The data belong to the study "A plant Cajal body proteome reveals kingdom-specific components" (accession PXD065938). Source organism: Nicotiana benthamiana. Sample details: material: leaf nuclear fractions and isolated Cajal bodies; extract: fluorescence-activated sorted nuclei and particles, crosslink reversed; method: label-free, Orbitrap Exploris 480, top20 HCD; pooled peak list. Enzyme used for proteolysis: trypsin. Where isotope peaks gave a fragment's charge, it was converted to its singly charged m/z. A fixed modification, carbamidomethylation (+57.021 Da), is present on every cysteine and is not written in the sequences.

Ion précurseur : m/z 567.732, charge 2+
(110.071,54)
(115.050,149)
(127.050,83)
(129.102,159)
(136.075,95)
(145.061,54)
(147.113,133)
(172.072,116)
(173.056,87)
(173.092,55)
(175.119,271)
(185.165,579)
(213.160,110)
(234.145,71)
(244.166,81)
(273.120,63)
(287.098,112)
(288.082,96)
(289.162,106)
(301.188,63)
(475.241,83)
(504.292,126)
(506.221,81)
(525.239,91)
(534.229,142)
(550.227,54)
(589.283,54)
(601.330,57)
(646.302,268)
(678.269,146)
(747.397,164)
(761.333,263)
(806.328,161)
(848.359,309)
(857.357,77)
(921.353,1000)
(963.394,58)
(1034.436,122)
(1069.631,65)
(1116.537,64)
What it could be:
1) GGGDSDGNWRN (0.99)
Modified residues: none
Formula: C44H63N17O19
Explained intensity: 26%
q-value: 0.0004
Source protein: Glycine-rich RNA-binding protein-like (LOC104249507, Q40425)
Residues: 155-165
Measured neutral mass: 1133.449 Da
Residues the ladder does not order: R10-N11
Fragment ions: 848.359 (y7), 646.302 (y5), 761.333 (y6), 115.050 (b2), 172.072 (b3), 287.098 (b4), 289.162 (y2), 475.241 (y3), 963.394 (y8), 589.283 (y4)